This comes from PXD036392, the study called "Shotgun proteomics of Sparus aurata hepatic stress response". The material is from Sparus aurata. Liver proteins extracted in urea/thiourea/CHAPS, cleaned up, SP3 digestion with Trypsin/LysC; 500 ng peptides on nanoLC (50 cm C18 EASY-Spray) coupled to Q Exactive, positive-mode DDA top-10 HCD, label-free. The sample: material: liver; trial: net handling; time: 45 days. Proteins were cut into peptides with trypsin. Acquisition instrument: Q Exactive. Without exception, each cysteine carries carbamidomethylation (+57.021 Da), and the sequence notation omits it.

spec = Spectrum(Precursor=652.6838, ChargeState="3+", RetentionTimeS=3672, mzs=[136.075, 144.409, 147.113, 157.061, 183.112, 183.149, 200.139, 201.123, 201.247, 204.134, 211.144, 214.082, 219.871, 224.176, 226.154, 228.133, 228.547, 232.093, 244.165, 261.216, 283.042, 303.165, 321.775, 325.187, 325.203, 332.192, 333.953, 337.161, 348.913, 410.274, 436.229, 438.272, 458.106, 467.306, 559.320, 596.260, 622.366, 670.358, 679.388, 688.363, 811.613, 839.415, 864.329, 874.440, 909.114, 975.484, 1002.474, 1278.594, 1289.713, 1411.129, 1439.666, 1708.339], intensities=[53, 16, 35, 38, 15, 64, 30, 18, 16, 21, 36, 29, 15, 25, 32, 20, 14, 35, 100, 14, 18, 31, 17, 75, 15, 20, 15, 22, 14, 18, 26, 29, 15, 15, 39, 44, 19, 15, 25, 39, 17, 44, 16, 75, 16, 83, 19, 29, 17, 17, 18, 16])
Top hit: KLPINISSTYCGAHAVPK
Confidence: very likely
Elemental formula: C87H142N24O25S | Calculated mass: 1955.0299 Da | Precursor mass error: -0.2 ppm | Matched intensity: 34% | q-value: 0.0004 | Taxon: Sparus aurata | Order not shown by the fragments: K1-T9, A13-V16
Fragment assignments: y1 (147.113); y2 (244.165); y6 (622.366); y7 (679.388); y8 (839.415); y9 (1002.474); b10²⁺ (559.320); y2-H2O (226.154); b2-H2O (224.176); int. PIN (325.187); int. GAHA (337.161); int. LPIN (438.272); Imm-Y (136.075)
Looks chimeric with: SSGVTWENLQGK, 2+, precursor 653.32. Ions: y2 (204.134); b3 (232.093); y3 (332.192); y6 (688.363); y7 (874.440); y8 (975.484)